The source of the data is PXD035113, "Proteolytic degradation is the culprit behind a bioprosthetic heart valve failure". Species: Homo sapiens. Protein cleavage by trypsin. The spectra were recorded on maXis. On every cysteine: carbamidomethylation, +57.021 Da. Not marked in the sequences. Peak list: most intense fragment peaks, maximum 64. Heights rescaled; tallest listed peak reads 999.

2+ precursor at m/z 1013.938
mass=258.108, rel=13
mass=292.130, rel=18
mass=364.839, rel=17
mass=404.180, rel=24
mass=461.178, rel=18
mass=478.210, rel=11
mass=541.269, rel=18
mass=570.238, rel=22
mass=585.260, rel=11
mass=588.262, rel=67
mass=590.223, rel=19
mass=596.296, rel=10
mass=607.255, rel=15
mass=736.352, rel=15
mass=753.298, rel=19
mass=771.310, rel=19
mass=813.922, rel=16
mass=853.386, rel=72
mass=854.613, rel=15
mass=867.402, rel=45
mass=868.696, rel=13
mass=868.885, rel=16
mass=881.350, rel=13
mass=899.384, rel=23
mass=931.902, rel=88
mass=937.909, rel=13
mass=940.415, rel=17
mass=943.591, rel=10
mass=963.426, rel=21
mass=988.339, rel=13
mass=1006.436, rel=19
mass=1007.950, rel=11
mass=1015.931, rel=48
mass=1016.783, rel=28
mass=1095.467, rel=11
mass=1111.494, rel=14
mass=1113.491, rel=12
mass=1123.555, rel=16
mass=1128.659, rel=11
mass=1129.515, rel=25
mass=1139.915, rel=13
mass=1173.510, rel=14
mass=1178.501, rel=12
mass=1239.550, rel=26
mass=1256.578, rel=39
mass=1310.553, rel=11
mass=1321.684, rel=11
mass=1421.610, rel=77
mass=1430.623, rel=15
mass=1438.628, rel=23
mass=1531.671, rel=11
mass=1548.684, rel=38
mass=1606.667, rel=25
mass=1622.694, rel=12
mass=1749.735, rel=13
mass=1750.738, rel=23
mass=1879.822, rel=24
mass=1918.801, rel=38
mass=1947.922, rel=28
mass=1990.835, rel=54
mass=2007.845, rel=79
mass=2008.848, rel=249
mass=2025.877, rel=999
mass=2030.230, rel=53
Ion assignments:
mz,ion
292.130,b2
461.178,b3-NH3
478.210,b3
590.223,b4-NH3
607.255,b4
753.298,b5-NH3
881.350,b6-NH3
931.902,b14-NH3++
940.415,b14++
1111.494,y9-H2O
1173.510,b8
1239.550,y10-H2O
1310.553,b9
1421.610,b10-NH3
1438.628,b10
1531.671,y12-H2O
1622.694,b12
1750.738,b13
1879.822,b14
Putative IDs:
1) QYWEYQFQHQPSQEE [fairly high, 90%]
Modifications: none | Molecular formula: C92H119N23O30 | Monoisotopic mass: 2025.8493 Da | Intensity explained: 16% | Bond coverage: 9 of 14 | Source protein: Vitronectin (VTN, P04004) | Protein positions: 278-292 | Cleavage: one end was not made by the enzyme